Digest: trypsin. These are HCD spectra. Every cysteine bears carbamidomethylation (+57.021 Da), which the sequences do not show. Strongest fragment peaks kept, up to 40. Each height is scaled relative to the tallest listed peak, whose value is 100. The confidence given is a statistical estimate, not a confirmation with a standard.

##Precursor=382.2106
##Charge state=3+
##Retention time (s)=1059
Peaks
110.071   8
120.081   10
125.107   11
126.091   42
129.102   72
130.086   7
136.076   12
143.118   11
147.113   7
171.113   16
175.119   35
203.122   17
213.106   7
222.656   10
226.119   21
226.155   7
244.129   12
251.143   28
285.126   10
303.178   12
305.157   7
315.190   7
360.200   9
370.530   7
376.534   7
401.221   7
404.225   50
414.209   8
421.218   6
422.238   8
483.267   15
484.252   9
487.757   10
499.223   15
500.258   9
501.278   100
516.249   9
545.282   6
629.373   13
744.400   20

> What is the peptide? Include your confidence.
  [Acetyl]-KMVDKPTQR (confidence 99%)

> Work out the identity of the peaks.
ion	m/z
a1	143.12
b1	171.11
y1	175.12
internal KP	226.16
internal DK	244.13
y4 2+	251.14
b2-NH3	285.13
y2	303.18
y5 2+	315.19
precursor-NH3 3+	376.53
b3	401.22
y3	404.23
y7 2+	422.24
y4-H2O	483.27
y4-NH3	484.25
y8 2+	487.76
b4-NH3	499.22
y4	501.28
b4	516.25
y5	629.37
y6	744.40

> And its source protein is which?
Granulysin (GNLY, P22749), residues 78 to 86.

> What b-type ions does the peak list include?
b1, b3 and b4.